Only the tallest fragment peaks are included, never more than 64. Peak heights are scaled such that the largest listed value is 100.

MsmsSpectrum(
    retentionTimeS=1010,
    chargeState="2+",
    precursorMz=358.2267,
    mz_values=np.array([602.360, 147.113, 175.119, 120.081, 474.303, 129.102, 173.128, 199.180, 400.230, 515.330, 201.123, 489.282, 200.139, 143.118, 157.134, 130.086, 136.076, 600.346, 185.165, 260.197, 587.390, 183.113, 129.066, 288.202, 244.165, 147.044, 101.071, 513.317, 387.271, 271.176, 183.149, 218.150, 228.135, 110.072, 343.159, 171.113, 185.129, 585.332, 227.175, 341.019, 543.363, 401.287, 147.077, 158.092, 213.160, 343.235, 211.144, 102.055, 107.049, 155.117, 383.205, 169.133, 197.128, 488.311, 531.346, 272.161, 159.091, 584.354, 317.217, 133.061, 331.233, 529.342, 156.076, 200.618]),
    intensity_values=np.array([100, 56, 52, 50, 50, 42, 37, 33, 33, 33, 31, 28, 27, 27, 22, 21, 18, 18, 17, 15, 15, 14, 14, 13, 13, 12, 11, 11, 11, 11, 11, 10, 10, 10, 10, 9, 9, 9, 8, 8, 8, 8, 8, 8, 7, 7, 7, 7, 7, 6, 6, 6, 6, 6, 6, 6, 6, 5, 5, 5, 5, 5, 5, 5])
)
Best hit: LGGSIIR 90%
Modified residues: none
Molecular formula: C31H58N10O9
Theoretical neutral mass: 714.4388 Da
Mass error: +0.0 ppm
Explained intensity: 26%
Backbone bonds with an ion: 6 of 6
Stretches of unproven order: none
Fragment ions: 602.36 y6; 175.12 y1; 200.14 a3; 143.12 a2; 288.20 y2; 271.18 y2-NH3; 228.14 b3; 171.11 b2; 585.33 y6-NH3; 401.29 y3; 158.09 y1-NH3; 488.31 y4; 584.35 y6-H2O

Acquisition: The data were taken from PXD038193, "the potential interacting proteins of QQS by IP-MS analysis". The sample comes from Arabidopsis thaliana. Sample details: material: anthers; time: flower stage 12-15; genotype: wild type; extract: anti-FLAG immunoprecipitation. The digest was prepared with trypsin. Note that the data were acquired on LTQ with HCD fragmentation.